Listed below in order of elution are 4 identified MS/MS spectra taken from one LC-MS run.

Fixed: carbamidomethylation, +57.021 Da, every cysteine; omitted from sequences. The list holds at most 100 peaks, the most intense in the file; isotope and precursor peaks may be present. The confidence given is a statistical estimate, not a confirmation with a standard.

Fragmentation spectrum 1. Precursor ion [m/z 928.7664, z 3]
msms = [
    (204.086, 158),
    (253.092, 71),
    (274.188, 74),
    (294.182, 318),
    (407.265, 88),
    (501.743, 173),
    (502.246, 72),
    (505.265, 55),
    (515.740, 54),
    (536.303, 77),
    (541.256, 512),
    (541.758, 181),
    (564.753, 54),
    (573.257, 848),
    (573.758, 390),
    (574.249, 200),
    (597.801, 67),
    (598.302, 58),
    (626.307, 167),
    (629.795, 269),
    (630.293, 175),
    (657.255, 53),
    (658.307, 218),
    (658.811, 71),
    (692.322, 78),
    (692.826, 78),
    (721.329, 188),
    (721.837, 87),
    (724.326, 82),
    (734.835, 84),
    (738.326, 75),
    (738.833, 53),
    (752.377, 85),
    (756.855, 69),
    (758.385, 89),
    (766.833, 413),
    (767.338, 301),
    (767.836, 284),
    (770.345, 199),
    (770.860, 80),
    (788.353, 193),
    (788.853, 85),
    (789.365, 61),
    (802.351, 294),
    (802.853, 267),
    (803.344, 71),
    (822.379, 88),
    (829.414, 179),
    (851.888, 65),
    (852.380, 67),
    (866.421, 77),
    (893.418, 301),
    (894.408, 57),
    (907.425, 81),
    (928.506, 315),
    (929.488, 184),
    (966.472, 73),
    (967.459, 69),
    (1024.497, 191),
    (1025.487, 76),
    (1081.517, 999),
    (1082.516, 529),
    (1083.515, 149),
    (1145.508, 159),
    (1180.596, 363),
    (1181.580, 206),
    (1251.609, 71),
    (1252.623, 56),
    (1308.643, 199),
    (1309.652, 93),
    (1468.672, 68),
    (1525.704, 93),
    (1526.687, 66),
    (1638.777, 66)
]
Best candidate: IFNEMEAHDLGCGAGGRTNSEEIFK as its M+2 isotope
Estimated probability: 85%
Could also be: other (15%)
Calculated monoisotopic mass: 2781.2487 Da | Order not fixed by the main ion series: I1-G11, C12-G13, A14-G15, G16-R17, S20-E21, F24-K25
Explained peaks: 1180.596: y10, 294.182: y2, 1308.643: y12, 1309.652: y12 13C, 1525.704: y14, 407.265: y3, 752.377: y6, 866.421: y7, 536.303: y4, 967.459: y8

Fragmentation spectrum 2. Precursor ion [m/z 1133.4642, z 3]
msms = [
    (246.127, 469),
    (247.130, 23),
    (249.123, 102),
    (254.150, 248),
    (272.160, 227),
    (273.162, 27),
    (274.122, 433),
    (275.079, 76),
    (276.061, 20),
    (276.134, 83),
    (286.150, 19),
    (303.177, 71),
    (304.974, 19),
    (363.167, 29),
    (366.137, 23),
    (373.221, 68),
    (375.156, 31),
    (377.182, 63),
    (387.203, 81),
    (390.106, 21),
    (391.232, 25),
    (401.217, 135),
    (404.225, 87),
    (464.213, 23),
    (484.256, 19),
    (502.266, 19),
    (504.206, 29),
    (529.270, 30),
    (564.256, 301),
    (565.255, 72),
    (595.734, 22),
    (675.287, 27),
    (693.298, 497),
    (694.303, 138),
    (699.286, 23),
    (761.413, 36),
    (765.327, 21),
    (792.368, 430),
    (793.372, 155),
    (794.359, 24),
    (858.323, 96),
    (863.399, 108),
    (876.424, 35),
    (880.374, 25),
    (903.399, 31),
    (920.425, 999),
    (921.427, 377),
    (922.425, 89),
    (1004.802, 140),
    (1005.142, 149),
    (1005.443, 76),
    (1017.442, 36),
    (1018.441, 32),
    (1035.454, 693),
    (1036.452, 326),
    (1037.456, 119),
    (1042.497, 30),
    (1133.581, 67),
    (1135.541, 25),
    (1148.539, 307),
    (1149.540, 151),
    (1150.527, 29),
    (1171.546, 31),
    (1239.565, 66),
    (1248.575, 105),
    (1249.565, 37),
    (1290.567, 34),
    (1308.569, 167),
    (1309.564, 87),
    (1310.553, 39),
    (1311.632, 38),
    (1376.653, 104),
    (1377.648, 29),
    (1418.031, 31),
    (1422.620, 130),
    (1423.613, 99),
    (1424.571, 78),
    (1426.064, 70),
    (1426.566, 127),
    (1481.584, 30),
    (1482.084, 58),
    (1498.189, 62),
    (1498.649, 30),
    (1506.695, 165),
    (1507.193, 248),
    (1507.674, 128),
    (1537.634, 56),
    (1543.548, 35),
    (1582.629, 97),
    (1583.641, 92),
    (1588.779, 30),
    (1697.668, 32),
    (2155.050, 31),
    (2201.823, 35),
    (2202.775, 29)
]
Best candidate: GLTFQSGETFKDDCNDCNCLDGAVECTQR as its M+1 isotope
Estimated probability: 90%
Could also be: GLTFQSGETFKDDCN[Deamidated]DCNCLDGAVECTQR (5%)
Calculated monoisotopic mass: 3396.3751 Da | Order not fixed by the main ion series: G1-T3, F4-Q5, S6-D12, D13-N15, Q28-R29
Explained peaks (first sequence): 920.425: y8, 1035.454: y9, 693.298: y5, 246.127: int CL-28, 274.122: int CL, 792.368: y6, 921.427: y8 13C, 1036.452: y9 13C, 1148.539: y10, 564.256: y4, 254.150: b3-18, 272.160: b3, 1308.569: y11, 793.372: y6 13C, 1149.540: y10 13C, 694.303: y5 13C, 401.217: b4-18, 1422.620: y12, 1426.566: y24^2 13C, 1037.456: y9 13C2, 863.399: y7, 249.123: int TF, 1423.613: y12 13C, 1582.629: y13, 1583.641: y13 13C, 922.425: y8 13C2, 404.225: y3, 1309.564: y11 13C, 276.134: int FQ, 387.203: y3-17, 275.079: int CN, 565.255: y4 13C, 303.177: y2, 1426.064: y24^2, 377.182: int TFQ, 1311.632: b12, 1017.442: y9-18, 1290.567: y11-18, 1018.441: y9-18 13C, 1697.668: y14, 903.399: y8-17, 363.167: int FQS, 273.162: b3 13C, 675.287: y5-18, 464.213: int TFQS, 247.130: int CL-28 13C, 390.106: int DCN, 286.150: y2-17

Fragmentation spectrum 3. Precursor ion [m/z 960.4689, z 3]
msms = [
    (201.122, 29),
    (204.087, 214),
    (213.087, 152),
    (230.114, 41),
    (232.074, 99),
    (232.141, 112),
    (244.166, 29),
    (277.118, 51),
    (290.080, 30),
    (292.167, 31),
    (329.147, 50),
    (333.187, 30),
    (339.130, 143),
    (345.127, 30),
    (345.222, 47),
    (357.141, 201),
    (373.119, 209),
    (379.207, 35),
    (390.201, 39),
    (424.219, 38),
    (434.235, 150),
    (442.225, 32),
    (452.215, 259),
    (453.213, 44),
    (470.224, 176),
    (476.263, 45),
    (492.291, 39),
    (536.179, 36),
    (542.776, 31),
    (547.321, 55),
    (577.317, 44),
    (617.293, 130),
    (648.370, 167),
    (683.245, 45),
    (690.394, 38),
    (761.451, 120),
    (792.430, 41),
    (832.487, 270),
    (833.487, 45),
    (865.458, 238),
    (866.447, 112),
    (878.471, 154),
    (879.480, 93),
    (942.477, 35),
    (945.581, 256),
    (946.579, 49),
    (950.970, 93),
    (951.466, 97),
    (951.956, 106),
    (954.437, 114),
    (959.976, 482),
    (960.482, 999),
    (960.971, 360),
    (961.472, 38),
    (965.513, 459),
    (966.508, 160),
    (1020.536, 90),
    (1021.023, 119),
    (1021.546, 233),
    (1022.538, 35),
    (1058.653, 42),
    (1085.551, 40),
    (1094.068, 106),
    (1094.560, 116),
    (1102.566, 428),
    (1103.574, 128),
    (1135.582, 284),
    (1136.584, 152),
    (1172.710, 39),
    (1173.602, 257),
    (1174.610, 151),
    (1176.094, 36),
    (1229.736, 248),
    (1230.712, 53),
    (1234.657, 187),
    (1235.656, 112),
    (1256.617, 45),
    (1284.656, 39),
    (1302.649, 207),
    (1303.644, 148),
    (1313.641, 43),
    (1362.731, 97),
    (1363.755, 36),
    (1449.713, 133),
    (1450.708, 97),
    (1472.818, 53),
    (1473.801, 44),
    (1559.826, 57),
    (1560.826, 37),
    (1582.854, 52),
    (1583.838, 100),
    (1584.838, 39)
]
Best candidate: GVPDCYFSQEIGYKVNGVSNTALGFR as its M+1 isotope
Estimated probability: 90%
Calculated monoisotopic mass: 2877.3756 Da | Order not fixed by the main ion series: G1-Y6, S8-I11, G12-Y13, G17-V18, S19-A22, G24-R26
Explained peaks: 1135.582: y11, 865.458: y8, 1021.546: y10, 1234.657: y12, 1136.584: y11 13C, 1094.560: y20^2 13C, 1235.656: y12 13C, 1094.068: y20^2, 1362.731: y13, 1020.536: y19^2, 1582.854: y15, 1085.551: y20-17^2, 492.291: y4, 424.219: y8-18^2, 379.207: y3

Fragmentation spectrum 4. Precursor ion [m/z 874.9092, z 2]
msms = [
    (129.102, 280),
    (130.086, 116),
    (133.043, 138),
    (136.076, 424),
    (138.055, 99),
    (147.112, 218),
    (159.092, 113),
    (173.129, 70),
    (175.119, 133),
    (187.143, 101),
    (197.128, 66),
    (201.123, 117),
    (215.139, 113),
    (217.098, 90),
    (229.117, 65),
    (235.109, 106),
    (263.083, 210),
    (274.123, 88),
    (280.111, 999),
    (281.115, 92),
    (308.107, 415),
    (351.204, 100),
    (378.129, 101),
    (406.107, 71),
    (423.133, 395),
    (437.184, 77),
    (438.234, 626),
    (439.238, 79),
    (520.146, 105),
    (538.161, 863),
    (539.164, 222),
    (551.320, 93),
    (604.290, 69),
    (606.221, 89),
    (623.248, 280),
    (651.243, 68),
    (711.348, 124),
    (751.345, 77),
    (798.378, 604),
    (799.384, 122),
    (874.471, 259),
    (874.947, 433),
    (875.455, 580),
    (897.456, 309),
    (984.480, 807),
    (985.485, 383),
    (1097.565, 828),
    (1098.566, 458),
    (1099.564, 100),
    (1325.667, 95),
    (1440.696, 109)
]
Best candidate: CFDDILSVSCISGFK as its M+1 isotope
Estimated probability: 99%
Calculated monoisotopic mass: 1746.7957 Da | Order not fixed by the main ion series: C1-F2, G13-F14
Explained peaks: 280.111: a2, 538.161: b4, 1097.565: y10, 984.480: y9, 438.234: y4, 798.378: y7, 1098.566: y10 13C, 308.107: b2, 423.133: b3, 985.485: y9 13C, 897.456: y8, 129.102: y1-18, 623.248: a5, 539.164: b4 13C, 147.112: y1, 133.043: a1, 711.348: y6, 799.384: y7 13C, 201.123: int LS, 130.086: y1-17, 1440.696: y13, 520.146: b4-18, 378.129: int FDD, 351.204: y3, 1099.564: y10 13C2, 1325.667: y12, 551.320: y5, 281.115: a2 13C, 274.123: int CI, 439.238: y4 13C, 173.129: int LS-28, 651.243: b5, 229.117: int DI

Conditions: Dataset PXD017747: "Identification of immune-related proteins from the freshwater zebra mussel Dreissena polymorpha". This one is from Dreissena polymorpha. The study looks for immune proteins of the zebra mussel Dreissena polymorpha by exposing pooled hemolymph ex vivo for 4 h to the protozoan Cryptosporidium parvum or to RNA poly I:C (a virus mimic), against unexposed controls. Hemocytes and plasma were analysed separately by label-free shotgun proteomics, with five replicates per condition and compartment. Digested with trypsin. Spectra from Q Exactive HF.